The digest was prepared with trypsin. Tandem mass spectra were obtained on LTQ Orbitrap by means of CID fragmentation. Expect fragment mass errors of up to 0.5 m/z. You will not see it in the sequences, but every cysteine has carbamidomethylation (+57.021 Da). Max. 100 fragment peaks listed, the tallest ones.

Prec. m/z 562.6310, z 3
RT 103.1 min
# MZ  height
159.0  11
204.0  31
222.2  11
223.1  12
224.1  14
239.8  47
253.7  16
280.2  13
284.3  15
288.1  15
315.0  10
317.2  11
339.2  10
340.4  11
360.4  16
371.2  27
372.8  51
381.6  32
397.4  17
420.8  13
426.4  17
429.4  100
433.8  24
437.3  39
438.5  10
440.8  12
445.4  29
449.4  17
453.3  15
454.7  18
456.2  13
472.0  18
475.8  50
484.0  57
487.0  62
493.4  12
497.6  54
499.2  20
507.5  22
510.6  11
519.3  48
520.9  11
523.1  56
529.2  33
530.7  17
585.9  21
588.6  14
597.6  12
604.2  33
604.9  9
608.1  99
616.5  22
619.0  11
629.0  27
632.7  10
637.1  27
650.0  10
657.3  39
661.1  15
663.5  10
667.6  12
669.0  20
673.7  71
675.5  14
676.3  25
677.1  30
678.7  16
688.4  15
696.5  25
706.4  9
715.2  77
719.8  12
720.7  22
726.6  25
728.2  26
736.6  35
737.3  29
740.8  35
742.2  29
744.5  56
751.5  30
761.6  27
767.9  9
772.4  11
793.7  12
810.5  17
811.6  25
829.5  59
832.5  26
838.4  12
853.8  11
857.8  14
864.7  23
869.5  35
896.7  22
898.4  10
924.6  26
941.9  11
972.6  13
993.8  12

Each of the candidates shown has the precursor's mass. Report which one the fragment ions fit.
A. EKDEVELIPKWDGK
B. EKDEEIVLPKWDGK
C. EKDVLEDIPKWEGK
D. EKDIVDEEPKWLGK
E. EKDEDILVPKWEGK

Answer: C

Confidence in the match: firm, 99%
Ion assignments: 159.0 [imm. W]; 204.0 [y_2]; 429.4 [y_7^2]; 472.0 [b_8^2 or b_4]; 487.0 [y_8^2]; 519.3 [y_4]; 608.1 [y_10^2]; 657.3 [y_11^2]; 715.2 [y_12^2]; 742.2 [b_12^2]; 744.5 [y_6]; 829.5 [b_7]; 972.6 [y_8]